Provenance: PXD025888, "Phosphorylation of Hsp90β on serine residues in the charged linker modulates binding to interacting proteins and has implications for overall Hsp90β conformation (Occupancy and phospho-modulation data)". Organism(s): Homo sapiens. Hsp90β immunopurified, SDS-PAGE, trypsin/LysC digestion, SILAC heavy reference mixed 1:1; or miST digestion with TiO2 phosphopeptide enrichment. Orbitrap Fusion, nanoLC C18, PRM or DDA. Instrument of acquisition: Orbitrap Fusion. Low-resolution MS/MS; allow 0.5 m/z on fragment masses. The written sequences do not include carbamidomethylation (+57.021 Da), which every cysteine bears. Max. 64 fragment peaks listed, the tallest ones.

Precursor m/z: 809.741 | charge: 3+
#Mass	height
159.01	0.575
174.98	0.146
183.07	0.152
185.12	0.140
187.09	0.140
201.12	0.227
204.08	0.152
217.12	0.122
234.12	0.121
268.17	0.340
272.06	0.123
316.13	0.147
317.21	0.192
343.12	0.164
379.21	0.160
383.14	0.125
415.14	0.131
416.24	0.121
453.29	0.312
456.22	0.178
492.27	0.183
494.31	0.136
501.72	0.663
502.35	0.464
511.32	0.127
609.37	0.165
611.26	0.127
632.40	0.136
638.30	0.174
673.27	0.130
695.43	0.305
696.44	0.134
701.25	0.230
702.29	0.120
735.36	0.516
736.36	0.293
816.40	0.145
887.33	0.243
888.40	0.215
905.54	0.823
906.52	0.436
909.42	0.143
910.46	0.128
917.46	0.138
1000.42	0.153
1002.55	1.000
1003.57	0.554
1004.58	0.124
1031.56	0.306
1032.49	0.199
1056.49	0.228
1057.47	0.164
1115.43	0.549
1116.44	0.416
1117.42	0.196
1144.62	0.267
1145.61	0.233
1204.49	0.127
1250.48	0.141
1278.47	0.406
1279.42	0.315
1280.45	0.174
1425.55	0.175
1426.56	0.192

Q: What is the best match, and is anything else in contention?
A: FSEAEHWLDYFPPLAIQDLK[Label:13C(6)15N(2)] (99%)

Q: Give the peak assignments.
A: 268.17 [y2]; 383.14 [y3]; 511.32 [y4]; 695.43 [y6]; 905.54 [y8]; 453.29 [y8++]; 1002.55 [y9]; 501.72 [y9++]; 701.25 [b6]; 887.33 [b7]; 1000.42 [b8]; 1115.43 [b9]; 1278.47 [b10]; 1425.55 [b11]; 494.31 [y4-NH3]; 217.12 [b2-H2O]; 673.27 [a6]; 159.01 [W immonium]; 696.44 [y6 iso1]; 702.29 [b6 iso1]; 906.52 [y8 iso1]; 1003.57 [y9 iso1]; 1116.44 [b9 iso1]; 1279.42 [b10 iso1]; 1426.56 [b11 iso1]

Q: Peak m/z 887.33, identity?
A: The signal at m/z 887.33 is annotated b7: the first 7 residues (FSEAEHW), charge 1+.